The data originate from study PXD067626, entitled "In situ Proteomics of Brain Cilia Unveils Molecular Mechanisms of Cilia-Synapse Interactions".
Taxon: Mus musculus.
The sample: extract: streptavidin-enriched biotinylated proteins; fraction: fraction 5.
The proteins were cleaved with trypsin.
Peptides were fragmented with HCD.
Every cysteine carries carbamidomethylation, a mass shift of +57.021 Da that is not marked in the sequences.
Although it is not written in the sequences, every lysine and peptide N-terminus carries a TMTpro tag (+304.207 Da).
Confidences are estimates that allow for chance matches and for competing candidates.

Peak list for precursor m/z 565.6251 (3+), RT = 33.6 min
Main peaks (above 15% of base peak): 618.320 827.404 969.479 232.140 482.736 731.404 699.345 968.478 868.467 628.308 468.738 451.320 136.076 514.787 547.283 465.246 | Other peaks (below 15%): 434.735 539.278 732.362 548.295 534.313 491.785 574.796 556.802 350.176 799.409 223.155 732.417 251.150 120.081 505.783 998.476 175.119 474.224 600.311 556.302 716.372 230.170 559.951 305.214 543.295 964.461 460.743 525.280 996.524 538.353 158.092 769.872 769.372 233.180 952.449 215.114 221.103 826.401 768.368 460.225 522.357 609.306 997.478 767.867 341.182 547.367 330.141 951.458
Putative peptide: CYAQHIASIDGR
P(correct): 99%
PTMs: only the fixed ones; Elemental formula: C66[13C]7H116N20[15N]2O22S; Monoisotopic mass: 1693.8531 Da; Error: +0.2 ppm; Intensity explained: 66%; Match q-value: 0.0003; Protein: Mitochondrial carrier homolog 2 (Mtch2, Q791V5); Taxon: Mus musculus; Neutral mass: 1693.853 Da; Order taken from the database: S8-D10
Assigned peaks: 175.119 y1 | 232.140 y2 | 547.283 y5 | 618.320 y6 | 731.404 y7 | 868.467 y8 | 434.735 y8²⁺ | 996.524 y9 | 465.246 b1 | 628.308 b2 | 699.345 b3 | 827.404 b4 | 964.461 b5 | 482.736 b5²⁺ | 539.278 b6²⁺ | 574.796 b7²⁺ | 732.362 b10²⁺ | 158.092 y1-NH3 | 215.114 y2-NH3 | 330.141 y3-NH3 | 525.280 y10-H2O²⁺ | 474.224 b5-NH3²⁺ | 609.306 b8-H2O²⁺ | 600.311 a2 | 799.409 a4 | 559.951 parent-NH3³⁺ | 223.155 int HI-CO | 251.150 int HI | 136.076 Imm-Y | 305.214 whole tag